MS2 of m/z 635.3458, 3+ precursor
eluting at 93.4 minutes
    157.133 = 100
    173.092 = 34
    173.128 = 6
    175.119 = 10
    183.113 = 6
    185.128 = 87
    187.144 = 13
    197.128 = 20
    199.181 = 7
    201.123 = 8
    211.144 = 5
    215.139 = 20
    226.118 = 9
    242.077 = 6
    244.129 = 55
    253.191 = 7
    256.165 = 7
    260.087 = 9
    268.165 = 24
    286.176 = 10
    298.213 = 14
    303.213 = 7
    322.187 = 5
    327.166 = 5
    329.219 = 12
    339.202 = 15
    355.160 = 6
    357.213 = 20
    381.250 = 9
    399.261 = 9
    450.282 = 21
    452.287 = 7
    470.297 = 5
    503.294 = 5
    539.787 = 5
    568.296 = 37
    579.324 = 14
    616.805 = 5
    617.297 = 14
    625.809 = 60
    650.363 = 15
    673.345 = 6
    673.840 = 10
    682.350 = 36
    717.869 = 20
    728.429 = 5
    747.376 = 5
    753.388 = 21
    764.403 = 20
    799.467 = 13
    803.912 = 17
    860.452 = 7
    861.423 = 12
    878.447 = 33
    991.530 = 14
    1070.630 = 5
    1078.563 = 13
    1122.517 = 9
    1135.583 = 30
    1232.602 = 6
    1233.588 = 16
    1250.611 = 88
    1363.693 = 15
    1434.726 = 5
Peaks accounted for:
  157.13 a2
  173.09 int(TA)
  173.13 int(SL-CO)
  183.11 int(SL-H2O)
  185.13 b2
  187.14 int(LT-CO)
  197.13 int(LT-H2O)
  201.12 int(SL)
  215.14 int(LT)
  226.12 int(TAA-H2O)
  242.08 int(N[Deamidated]GS-H2O)
  244.13 int(TAA)
  256.17 int(AAL)
  260.09 int(N[Deamidated]GS)
  268.17 int(LTA-H2O)
  286.18 int(LTA)
  298.21 b3
  303.21 y2
  357.21 int(LTAA)
  381.25 b4-H2O
  399.26 b4
  450.28 y3
  452.29 b5-H2O
  470.30 b5
  539.79 y9^2+
  568.30 y10^2+
  579.32 y4
  616.81 y11-H2O^2+
  617.30 y11-NH3^2+
  625.81 y11^2+
  650.36 y5
  673.35 y12-H2O^2+
  673.84 y12-NH3^2+
  682.35 y12^2+
  717.87 y13^2+
  747.38 y6-NH3
  753.39 y14^2+
  764.40 y6
  803.91 y15^2+
  860.45 y16^2+
  861.42 y7-NH3
  878.45 y7
  991.53 y8
  1078.56 y9
  1135.58 y10
  1232.60 y11-H2O
  1233.59 y11-NH3
  1250.61 y11
  1363.69 y12
  1434.73 y13
Assignment: ALLTAALN[Deamidated]GSLNNAEFRK - 99%
Calculated mass: 1903.0163 Da
Intensity explained: 90%
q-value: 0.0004
Source protein: Phosphoenolpyruvate carboxykinase (ATP) (pckA, Q5LVJ2)
Residues: 451-468
Species: Ruegeria pomeroyi
Observed mass: 1903.016 Da
Order not fixed by the main ion series: A1-L2, R17-K18

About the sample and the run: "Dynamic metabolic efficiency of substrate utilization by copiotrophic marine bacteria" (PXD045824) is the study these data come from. Organisms in this study: Alteromonas macleodii and Ruegeria pomeroyi DSS-3. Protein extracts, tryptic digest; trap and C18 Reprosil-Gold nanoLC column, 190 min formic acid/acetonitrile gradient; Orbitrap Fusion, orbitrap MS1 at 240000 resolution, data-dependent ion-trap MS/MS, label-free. Sample conditions: strain: DSS-3; material: cells; medium: acetate. The peptides come from proteins digested with trypsin. Analysis was carried out on Orbitrap Fusion.